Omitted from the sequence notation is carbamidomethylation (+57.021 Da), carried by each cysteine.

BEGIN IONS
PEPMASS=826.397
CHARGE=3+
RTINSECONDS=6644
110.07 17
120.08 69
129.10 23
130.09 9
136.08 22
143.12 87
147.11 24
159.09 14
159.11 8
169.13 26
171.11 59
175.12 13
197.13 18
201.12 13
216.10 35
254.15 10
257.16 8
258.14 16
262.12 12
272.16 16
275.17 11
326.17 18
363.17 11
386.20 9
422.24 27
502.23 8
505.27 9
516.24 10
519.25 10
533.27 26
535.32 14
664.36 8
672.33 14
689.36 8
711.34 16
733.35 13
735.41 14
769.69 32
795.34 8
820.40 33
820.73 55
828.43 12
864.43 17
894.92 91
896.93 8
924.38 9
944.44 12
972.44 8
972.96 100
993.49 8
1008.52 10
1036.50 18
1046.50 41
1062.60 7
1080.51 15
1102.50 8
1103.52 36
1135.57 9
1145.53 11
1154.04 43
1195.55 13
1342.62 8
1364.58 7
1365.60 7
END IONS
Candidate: AVTNFGVPVEVFDSEEAEIFQK + a sodium ion in place of a proton (+21.982 Da) (site open) (prob. 90%)
Source protein: Bromodomain-containing protein 7 (BRD7, Q9NPI1); Neutral mass: 2476.169 Da
Annotation:
mz,ion
120.08,immonium F
129.10,y1-H2O
130.09,y1-NH3
143.12,a2
147.11,y1
169.13,int(VP-CO)
171.11,b2
197.13,int(VP)
201.12,int(VT)
216.10,int(TN)
254.15,b3-H2O
257.16,y2-H2O
258.14,y2-NH3
262.12,int(NF)
272.16,b3
275.17,y2
386.20,b4
422.24,y3
505.27,a5
516.24,b5-NH3
533.27,b5
535.32,y4
664.36,y5
672.33,b7-NH3
689.36,b7
735.41,y6
769.69,y20+++
820.40,prec-H2O+++
820.73,prec-NH3+++
864.43,y7
894.92,y15++
944.44,y16++
972.96,y17++
993.49,y8
1036.50,b10
1046.50,y18++
1080.51,y9
1103.52,y19++
1135.57,b11
1145.53,y20-NH3++
1154.04,y20++
1195.55,y10
1342.62,y11

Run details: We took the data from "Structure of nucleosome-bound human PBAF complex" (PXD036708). Species sampled: Homo sapiens. Conditions of this sample: strain: Expi293F; material: purified recombinant PBAF complex bound to acetylated nucleosome; treatment: DSS cross-linking with ADP-BeF3. Proteins were digested with trypsin. The fragmentation method was HCD, and the measurements were made on Q Exactive.